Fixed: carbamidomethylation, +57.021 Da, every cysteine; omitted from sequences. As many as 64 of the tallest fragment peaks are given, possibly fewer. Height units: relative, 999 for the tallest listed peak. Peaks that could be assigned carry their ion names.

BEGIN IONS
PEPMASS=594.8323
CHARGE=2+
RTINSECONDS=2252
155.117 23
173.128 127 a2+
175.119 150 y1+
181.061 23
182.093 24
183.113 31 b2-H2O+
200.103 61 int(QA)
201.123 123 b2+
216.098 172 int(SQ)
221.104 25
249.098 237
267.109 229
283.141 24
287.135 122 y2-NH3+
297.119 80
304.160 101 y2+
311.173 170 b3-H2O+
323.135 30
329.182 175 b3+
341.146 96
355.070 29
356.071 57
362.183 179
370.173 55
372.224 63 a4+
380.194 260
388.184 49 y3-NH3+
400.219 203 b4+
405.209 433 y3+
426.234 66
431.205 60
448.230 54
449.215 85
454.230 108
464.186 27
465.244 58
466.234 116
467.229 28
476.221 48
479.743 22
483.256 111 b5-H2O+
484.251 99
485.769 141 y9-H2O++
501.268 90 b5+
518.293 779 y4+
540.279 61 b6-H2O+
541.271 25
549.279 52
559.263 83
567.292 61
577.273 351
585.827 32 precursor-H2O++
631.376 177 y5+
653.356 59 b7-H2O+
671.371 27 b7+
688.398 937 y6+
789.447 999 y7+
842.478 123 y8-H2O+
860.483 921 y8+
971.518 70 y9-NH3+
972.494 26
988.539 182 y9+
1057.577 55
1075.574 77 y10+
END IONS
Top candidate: LSQATGILTER, confident
Modified residues: none
Chemical formula: C50H89N15O18
Calculated mass: 1187.6510 Da
Share of listed intensity explained: 71%
Bond coverage: 10 of 10
Protein's organism: Homo sapiens
Stretches of unproven order: none

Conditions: Sample from Homo sapiens. Spectra were acquired by HCD fragmentation.